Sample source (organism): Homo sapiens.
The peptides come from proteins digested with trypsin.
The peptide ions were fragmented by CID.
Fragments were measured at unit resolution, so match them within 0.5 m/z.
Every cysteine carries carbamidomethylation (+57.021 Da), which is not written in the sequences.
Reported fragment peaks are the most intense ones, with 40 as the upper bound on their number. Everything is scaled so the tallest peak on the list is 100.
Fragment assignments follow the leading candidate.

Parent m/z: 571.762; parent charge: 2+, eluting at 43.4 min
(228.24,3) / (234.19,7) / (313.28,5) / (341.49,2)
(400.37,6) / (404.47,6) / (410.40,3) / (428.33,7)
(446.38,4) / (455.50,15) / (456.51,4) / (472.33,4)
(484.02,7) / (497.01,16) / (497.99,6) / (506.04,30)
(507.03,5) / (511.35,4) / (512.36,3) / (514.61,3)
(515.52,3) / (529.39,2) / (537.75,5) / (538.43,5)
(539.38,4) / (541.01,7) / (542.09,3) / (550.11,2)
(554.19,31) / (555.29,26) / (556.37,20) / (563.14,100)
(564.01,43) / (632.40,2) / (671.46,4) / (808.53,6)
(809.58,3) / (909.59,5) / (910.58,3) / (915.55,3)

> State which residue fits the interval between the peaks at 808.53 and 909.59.
The step is 101.06; threonine (T) has residue mass 101.05 and matches it.

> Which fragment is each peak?
234.19,y2 +TN
472.33,y4 +HT
632.40,y5 +C
915.55,y7 +PW
228.24,b2 +RA
511.35,b4 +PW
671.46,b5 +C
808.53,b6 +H
909.59,b7 +T
455.50,b7^2
506.04,b8^2 +T
497.01,b8-H2O^2
563.14,parent-H2O^2
809.58,b6 iso1
910.58,b7 iso1

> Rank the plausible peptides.
RAPWCHTTN (0.99)

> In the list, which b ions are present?
b2, b4, b5, b6, b7 and b8.

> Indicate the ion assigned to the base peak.
The peak at m/z 563.14 comes from parent-H2O^2, that is, the whole peptide after loss of water.

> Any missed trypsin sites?
After R1; 1 in total.